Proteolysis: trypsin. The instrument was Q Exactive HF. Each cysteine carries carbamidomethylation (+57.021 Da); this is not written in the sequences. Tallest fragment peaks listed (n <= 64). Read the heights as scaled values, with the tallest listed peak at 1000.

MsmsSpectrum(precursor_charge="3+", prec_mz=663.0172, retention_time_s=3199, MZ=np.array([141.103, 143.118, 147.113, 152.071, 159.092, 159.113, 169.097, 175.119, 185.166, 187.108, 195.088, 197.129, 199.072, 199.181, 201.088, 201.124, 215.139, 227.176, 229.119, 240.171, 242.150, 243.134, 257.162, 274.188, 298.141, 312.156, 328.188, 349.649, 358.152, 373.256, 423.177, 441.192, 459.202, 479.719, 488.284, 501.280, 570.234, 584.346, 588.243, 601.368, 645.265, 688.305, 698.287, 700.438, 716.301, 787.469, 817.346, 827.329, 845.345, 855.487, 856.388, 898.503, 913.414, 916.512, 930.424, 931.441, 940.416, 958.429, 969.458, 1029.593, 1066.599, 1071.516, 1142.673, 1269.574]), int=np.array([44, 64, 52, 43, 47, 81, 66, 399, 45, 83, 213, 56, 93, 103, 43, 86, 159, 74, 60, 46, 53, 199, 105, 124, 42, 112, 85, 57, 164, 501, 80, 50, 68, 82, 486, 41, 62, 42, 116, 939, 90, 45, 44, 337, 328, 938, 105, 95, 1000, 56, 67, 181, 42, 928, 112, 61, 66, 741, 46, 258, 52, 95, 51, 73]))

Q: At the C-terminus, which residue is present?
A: R (arginine).

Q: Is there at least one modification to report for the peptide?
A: No, none to report.

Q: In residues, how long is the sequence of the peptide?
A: Length: 18 residues.

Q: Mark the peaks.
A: 175.119 y1 +R, 1029.593 y9, 1142.673 y10 +L, 195.088 b2 +GH, 358.152 b3 +Y, 459.202 b4 +T, 588.243 b5 +E, 645.265 b6 +G, 716.301 b7 +A, 845.345 b8 +E, 423.177 b8++, 958.429 b9 +L, 479.719 b9++, 441.192 b4-H2O, 570.234 b5-H2O, 698.287 b7-H2O, 349.649 b7-H2O++, 827.329 b8-H2O, 940.416 b9-H2O, 688.305 a7, 817.346 a8, 328.188 internal LVD

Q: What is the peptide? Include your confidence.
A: GHYTEGAELVDSVLEVIR (0.98)

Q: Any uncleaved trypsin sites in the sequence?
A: Count: 0.

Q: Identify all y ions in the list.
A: y1, y9 and y10.

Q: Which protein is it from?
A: Tr-type G domain-containing protein (HERILL_LOCUS7901, A0A7R8YWP7, Hermetia illucens), residues 32 to 49.

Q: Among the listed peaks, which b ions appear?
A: b2, b3, b4, b5, b6, b7, b8 and b9.